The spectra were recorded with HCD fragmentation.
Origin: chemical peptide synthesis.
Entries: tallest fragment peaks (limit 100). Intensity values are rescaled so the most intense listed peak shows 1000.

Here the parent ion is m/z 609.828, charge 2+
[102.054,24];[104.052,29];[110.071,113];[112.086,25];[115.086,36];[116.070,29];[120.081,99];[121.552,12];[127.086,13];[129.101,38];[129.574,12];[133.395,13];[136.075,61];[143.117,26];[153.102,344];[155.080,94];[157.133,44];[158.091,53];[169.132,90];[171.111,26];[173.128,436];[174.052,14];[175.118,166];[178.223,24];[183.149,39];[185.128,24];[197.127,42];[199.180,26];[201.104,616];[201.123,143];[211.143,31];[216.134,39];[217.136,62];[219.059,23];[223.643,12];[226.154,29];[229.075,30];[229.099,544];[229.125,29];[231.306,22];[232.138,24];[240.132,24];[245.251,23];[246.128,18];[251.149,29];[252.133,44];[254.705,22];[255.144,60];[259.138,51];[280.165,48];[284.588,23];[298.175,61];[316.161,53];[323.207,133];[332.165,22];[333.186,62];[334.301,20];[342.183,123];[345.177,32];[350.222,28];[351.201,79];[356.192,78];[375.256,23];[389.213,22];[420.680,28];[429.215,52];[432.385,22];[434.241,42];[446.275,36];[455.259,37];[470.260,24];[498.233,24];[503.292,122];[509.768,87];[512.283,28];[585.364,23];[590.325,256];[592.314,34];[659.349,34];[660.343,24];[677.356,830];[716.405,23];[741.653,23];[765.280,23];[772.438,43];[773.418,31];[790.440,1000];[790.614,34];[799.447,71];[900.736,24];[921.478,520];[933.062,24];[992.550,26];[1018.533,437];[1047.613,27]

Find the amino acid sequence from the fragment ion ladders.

Precursor m/z = 609.828, charge = 2+, neutral mass = 1217.641 Da.

y series | from C-terminus | start H2O + H+ (19.018):
y1 175.118: +156.100 = R
y2 232.138: +57.020 = G
y3 333.186: +101.048 = T
y4 446.275: +113.089 = L/I
y5 503.292: +57.017 = G
y6 590.325: +87.033 = S
y7 677.356: +87.031 = S
y8 790.440: +113.084 = L/I
y9 921.478: +131.038 = M
y10 1018.533: +97.055 = P
MH+ exceeds the last y ion by 200.12, corresponding to a gap, perhaps L/I + S, or T + V

b-ion series, N-terminus onward, starting at 1.007 (a proton):
b2 201.123: +200.116 = a gap, perhaps L/I + S, or T + V
b3 298.175: +97.052 = P
b4 429.215: +131.040 = M

Result: (200.116 Da)PMLSSGLTGR, incomplete where a mass is shown. I and L are not distinguished.

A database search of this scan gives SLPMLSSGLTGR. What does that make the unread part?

SL accounts for the 200.116 gap (calc. 200.116).
The peptide's calculated mass is 1217.644 Da.

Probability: 0.99
Matched peaks: y(8) at 790.440; y(7) at 677.356; internal PM-CO at 201.104; internal PM at 229.099; y(9) at 921.478; y(10) at 1018.533; a(2) at 173.128; y(6) at 590.325; y(1) at 175.118; b(2) at 201.123; internal LPM at 342.183; y(5) at 503.292; y(10) 2+ at 509.768; y(3) at 333.186; b(3) at 298.175; y(3)-NH3 at 316.161; y(1)-NH3 at 158.091; b(4) at 429.215; b(3)-H2O at 280.165; internal LP-CO at 183.149; y(4) at 446.275; y(7)-H2O at 659.349; internal LSSG at 345.177; internal LP at 211.143; y(8)-NH3 at 773.418; immonium M at 104.052; internal GL-CO at 143.117; internal GL at 171.111; immonium R-NH3 at 112.086; y(2) at 232.138; internal MLS at 332.165